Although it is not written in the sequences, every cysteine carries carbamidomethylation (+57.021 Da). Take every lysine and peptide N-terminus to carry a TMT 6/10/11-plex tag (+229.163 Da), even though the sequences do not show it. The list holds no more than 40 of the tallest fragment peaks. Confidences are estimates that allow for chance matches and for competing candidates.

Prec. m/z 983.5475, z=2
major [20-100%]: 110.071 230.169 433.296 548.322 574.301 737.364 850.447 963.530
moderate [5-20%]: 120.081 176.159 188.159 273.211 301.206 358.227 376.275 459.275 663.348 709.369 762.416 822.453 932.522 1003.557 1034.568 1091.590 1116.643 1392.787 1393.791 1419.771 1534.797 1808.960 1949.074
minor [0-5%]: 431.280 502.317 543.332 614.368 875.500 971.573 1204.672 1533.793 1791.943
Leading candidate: AGTDYLLAGLVDDGK [0.99]
Elemental formula: C82[13C]8H146N18[15N]2O28 | Calculated mass: 1965.0825 Da | Mass error: -1.0 ppm | Share of listed intensity explained: 82% | Cleavages seen: 14 of 14 | Protein's organism: Nematostella vectensis
Identified fragments: 230.169 intact tag; 273.211 a_1; 301.206 b_1; 358.227 b_2; 376.275 y_1; 431.280 a_3; 433.296 y_2; 459.275 b_3; 548.322 y_3; 574.301 b_4; 663.348 y_4; 709.369 a_5; 737.364 b_5; 762.416 y_5; 822.453 a_6; 850.447 b_6; 875.500 y_6; 932.522 y_7; 963.530 b_7; 1003.557 y_8; 1034.568 b_8; 1091.590 b_9; 1116.643 y_9; 1204.672 b_10; 1392.787 y_11; 1533.793 b_13

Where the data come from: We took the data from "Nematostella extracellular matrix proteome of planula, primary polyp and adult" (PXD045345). The sample was obtained from Nematostella vectensis. Conditions of this sample: material: decellularized mesoglea (extracellular matrix). The protein sample was treated with trypsin for digestion. Run on Q Exactive.